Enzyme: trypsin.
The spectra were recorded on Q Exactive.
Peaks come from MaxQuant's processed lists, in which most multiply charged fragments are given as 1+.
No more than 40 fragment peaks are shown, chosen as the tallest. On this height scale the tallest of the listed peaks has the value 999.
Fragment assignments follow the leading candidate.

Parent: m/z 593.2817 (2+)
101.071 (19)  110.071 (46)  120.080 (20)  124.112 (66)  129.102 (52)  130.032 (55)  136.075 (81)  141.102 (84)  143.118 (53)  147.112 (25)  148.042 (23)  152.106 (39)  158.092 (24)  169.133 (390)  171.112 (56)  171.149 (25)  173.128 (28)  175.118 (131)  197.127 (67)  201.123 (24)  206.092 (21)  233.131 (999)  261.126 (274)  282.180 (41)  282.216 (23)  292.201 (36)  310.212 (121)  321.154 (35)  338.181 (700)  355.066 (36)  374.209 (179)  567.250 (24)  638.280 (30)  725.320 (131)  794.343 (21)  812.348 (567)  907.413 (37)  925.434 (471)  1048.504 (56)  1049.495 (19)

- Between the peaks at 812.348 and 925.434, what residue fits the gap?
  Subtraction gives 113.086, which matches the residue mass of leucine or isoleucine (L/I) (113.084).

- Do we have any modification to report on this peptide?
  Yes. Mods: oxidation on M1.

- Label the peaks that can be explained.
  175.12 → y1
338.18 → y2
567.25 → y4
725.32 → y6
812.35 → y7
925.43 → y8
261.13 → b2
374.21 → b3
158.09 → y1-NH3
321.15 → y2-NH3
794.34 → y7-H2O
197.13 → b2-CH4SO
310.21 → b3-CH4SO
233.13 → a2
173.13 → int(IS-CO)
201.12 → int(IS)
136.08 → Y immonium

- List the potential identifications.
  1) M(+15.99)IISSANDYR (confident, 99%)

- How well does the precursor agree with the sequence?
  We calculate m/z 593.2821, so the error is -0.6 ppm.

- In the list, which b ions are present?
  b2 and b3.

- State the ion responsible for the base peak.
  The peak at m/z 233.131 comes from a2, that is, the first 2 residues (MI), charge 1+, minus CO.

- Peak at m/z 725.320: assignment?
  The identity of the m/z 725.320 peak is y6: the last 6 residues (SANDYR), charge 1+.